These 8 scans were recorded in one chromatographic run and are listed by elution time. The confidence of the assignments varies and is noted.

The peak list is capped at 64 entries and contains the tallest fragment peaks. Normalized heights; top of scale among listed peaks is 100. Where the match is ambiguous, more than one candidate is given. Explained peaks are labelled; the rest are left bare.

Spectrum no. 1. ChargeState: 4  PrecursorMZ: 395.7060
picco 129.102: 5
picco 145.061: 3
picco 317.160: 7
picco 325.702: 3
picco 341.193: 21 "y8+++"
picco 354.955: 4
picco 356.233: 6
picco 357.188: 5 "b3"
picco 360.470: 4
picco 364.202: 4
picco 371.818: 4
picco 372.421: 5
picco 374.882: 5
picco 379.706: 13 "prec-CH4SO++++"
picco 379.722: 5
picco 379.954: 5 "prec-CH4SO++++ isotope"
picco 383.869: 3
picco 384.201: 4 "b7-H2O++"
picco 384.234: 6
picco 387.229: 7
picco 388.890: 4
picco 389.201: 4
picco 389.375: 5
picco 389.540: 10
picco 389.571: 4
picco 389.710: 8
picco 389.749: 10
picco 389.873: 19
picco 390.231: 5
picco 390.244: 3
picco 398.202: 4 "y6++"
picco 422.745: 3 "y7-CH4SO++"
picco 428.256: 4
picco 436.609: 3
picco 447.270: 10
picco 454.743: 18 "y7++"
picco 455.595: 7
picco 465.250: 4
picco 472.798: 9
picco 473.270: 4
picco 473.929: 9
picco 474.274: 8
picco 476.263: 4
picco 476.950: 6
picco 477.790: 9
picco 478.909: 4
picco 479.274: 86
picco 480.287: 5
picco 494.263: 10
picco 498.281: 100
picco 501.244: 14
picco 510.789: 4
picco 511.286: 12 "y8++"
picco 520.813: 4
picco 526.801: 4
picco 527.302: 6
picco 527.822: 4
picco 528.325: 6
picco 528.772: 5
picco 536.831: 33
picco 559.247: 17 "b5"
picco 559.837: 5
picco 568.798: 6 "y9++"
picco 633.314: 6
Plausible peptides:
- REASDIIKKGRM[Oxidation]C[Carbamidomethyl] - 80%
- another sequence or form - 20%
Measured neutral mass: 1578.795 Da

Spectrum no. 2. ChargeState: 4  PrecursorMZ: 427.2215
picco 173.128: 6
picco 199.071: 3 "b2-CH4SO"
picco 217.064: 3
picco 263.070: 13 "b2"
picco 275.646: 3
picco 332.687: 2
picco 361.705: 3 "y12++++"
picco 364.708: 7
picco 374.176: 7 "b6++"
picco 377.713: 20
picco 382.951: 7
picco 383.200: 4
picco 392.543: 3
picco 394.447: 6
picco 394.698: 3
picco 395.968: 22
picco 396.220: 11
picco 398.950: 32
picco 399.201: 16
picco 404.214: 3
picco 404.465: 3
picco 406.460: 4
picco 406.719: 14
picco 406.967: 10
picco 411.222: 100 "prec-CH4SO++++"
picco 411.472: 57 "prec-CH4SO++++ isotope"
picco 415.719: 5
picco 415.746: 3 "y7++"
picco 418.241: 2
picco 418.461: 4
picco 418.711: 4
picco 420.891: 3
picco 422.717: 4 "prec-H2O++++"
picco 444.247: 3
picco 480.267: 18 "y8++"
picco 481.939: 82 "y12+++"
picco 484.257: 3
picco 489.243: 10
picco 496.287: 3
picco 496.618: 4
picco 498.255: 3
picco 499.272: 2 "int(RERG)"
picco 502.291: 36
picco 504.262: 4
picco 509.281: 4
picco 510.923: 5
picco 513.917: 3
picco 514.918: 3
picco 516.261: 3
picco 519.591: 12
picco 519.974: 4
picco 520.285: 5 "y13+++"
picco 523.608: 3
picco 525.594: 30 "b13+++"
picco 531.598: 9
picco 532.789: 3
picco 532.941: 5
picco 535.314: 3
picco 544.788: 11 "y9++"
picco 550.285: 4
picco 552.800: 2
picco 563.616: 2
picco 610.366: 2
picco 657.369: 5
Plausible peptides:
- M[Oxidation]DRAKEERERGVTI - 90%
Measured neutral mass: 1704.857 Da

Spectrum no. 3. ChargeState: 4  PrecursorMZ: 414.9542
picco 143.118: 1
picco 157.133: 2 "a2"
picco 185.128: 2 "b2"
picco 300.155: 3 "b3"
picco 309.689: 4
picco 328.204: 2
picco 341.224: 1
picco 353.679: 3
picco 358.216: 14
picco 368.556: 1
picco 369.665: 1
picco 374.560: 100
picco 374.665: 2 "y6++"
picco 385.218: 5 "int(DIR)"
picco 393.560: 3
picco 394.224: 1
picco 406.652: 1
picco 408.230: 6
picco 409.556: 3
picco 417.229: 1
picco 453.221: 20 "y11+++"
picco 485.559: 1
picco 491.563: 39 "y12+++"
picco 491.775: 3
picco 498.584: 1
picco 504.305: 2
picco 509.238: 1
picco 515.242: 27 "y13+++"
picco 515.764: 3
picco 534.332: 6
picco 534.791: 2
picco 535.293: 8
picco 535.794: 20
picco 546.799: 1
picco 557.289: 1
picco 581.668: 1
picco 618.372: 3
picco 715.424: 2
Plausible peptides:
- LADIRPNEDHGKEY - 75%
- another sequence or form - 25%
Measured neutral mass: 1655.788 Da

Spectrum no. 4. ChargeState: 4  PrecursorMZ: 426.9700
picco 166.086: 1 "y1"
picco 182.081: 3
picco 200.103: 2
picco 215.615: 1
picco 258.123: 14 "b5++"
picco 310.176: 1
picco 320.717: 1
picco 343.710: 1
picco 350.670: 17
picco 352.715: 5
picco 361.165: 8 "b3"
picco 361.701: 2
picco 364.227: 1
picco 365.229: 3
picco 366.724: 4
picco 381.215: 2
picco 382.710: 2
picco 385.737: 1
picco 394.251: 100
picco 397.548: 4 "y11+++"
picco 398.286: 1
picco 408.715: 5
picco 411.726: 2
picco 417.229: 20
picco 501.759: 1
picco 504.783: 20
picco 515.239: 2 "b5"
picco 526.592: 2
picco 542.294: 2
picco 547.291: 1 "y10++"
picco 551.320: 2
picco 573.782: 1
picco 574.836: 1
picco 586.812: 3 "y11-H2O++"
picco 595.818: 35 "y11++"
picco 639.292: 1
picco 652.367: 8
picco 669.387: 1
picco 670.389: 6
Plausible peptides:
- RGM[Oxidation]PGPGERIATGRSF - 85%
- another sequence or form - 15%
Measured neutral mass: 1703.851 Da

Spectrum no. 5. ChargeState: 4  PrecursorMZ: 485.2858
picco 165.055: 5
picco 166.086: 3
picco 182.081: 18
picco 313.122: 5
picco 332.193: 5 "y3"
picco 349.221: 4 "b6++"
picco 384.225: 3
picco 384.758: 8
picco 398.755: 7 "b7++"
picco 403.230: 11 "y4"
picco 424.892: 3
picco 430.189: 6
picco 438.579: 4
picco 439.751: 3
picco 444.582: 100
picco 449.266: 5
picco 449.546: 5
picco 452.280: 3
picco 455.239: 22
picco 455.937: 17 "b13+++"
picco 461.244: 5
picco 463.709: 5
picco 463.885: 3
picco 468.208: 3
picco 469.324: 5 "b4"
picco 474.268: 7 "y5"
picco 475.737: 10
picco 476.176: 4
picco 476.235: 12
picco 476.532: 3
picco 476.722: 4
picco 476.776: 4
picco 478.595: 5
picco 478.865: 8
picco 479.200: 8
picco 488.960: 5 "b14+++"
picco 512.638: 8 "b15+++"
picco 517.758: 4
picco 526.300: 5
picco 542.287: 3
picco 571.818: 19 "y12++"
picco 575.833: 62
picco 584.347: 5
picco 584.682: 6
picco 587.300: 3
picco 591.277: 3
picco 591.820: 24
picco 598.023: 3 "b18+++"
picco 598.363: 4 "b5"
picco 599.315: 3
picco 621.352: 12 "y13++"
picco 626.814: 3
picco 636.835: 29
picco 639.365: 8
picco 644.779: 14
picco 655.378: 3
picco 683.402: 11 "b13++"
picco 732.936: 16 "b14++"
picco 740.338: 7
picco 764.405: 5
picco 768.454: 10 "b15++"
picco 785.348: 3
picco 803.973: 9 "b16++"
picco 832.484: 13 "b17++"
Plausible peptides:
- ARLKEVVGVRAADVAAGKQ - 99%
Measured neutral mass: 1937.114 Da

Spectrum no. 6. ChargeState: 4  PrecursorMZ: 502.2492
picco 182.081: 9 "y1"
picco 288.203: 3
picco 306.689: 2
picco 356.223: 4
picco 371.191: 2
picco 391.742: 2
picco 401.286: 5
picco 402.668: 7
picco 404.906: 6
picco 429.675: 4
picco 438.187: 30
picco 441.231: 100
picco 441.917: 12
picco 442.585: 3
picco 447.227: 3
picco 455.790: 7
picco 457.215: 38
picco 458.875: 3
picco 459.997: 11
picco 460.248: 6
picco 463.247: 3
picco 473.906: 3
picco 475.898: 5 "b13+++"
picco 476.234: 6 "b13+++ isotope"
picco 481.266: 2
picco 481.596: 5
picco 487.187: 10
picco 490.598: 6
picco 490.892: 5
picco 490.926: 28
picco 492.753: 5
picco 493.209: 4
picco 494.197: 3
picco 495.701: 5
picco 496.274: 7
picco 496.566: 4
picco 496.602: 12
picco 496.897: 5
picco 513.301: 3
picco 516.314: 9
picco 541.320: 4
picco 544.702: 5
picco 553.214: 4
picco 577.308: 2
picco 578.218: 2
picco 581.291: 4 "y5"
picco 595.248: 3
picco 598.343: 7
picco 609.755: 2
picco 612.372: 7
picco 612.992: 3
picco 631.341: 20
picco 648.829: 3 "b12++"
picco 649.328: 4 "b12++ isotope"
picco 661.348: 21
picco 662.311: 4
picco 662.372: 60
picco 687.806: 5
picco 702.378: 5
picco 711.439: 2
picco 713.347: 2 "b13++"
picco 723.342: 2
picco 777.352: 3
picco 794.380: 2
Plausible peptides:
- AAVAC[Carbamidomethyl]RRPDADLEEAKAY - 35%
- another sequence or form - 65%
Measured neutral mass: 2004.968 Da

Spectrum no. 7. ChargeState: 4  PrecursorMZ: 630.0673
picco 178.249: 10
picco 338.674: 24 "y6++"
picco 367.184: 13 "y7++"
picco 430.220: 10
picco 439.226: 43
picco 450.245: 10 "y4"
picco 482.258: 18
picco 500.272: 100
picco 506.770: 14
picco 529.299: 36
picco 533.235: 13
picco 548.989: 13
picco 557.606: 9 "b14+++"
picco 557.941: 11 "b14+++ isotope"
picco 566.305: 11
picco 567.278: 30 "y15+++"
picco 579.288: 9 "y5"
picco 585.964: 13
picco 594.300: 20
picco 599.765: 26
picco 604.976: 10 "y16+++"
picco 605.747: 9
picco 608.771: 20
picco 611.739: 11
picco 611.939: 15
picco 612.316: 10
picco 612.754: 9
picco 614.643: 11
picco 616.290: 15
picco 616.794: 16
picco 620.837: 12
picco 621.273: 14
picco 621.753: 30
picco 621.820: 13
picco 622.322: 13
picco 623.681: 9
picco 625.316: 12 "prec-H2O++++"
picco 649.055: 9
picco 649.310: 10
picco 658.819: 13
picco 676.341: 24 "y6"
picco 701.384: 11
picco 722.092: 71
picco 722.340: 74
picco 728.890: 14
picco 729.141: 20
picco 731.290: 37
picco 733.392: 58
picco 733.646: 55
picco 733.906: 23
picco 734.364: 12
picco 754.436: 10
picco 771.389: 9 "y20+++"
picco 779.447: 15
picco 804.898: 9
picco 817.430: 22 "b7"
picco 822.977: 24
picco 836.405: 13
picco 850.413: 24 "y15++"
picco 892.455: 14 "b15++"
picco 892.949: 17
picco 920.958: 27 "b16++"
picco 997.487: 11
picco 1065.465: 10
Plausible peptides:
- GFQNRTLPHFNKDDLGPEARGF picked at isotope +1 - 90%
Measured neutral mass: 2516.240 Da (M+1 peak)

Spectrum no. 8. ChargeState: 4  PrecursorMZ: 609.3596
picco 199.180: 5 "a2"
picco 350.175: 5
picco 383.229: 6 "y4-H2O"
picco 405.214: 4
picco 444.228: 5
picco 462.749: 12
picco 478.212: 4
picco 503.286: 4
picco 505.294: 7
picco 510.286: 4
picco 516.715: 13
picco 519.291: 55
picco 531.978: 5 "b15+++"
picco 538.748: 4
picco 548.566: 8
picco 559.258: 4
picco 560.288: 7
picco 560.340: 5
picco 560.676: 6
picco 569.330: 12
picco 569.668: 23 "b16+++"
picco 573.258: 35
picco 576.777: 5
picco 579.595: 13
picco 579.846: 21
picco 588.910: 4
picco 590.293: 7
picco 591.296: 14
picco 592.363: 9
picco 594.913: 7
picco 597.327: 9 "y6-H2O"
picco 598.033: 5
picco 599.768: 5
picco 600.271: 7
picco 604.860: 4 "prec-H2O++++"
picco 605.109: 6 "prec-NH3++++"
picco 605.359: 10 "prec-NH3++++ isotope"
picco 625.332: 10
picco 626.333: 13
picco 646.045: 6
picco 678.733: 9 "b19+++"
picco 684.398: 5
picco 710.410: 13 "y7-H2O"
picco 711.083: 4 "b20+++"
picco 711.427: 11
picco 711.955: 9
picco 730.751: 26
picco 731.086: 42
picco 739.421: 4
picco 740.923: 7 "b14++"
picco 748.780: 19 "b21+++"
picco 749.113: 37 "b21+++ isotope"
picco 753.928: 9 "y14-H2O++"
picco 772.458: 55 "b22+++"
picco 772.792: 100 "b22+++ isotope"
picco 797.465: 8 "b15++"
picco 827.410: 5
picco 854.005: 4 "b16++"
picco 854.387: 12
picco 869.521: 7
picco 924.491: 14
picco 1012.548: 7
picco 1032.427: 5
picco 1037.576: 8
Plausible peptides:
- LIAVKGEAKPTDKEIIIDVPLAT - 80%
- another sequence or form - 20%
Measured neutral mass: 2433.409 Da

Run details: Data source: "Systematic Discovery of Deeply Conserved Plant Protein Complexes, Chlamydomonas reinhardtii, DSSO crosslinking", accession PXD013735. The sample was taken from Chlamydomonas reinhardtii. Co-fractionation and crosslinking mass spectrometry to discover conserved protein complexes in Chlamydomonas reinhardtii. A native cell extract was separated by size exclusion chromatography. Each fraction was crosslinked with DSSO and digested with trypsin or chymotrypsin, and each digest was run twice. Recorded for this sample: run type: fraction series; strain: UTEX 90; material: whole-cell native extract; treatment: DSSO crosslinking (0.5 mM, 1 hour); extract: size exclusion chromatography fraction of native extract; fraction: SEC fraction 13. Digest: chymotrypsin. Acquisition details: instrument Orbitrap Fusion Lumos, fragmentation CID.